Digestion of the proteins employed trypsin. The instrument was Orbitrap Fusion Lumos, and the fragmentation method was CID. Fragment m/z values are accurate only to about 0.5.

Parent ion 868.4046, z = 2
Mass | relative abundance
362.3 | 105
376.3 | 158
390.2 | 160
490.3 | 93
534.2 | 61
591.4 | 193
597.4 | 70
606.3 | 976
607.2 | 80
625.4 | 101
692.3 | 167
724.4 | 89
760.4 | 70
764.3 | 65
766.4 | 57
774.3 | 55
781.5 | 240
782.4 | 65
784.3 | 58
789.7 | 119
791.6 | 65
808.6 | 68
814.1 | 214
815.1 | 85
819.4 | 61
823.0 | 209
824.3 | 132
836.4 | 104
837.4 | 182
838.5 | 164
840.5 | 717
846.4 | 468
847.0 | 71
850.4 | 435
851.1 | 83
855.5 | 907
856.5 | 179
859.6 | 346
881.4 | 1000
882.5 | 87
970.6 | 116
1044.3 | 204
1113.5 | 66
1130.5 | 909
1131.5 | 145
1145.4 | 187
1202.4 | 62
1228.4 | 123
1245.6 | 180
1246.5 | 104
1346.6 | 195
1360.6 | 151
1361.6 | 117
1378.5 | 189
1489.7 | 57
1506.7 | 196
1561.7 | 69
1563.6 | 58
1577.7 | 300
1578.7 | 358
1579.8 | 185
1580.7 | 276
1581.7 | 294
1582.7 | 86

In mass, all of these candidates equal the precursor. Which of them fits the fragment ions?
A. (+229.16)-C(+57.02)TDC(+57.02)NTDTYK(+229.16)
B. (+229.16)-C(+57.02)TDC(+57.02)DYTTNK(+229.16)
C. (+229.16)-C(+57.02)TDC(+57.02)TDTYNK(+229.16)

(+229.16)-C(+57.02)TDC(+57.02)DYTTNK(+229.16) (B).

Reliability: high
Fragment assignments:
376.3	y1
490.3	y2
591.4	y3
692.3	y4
855.5	y5
970.6	y6
1130.5	y7
1245.6	y8
1346.6	y9
390.2	b1
606.3	b3
766.4	b4
881.4	b5
1044.3	b6
1145.4	b7
1246.5	b8
1360.6	b9
837.4	y5-H2O
1113.5	y7-NH3
1228.4	b8-H2O
362.3	a1
859.6	parent-H2O^2
607.2	b3 13C
856.5	y5 13C
882.5	b5 13C
1131.5	y7 13C
1361.6	b9 13C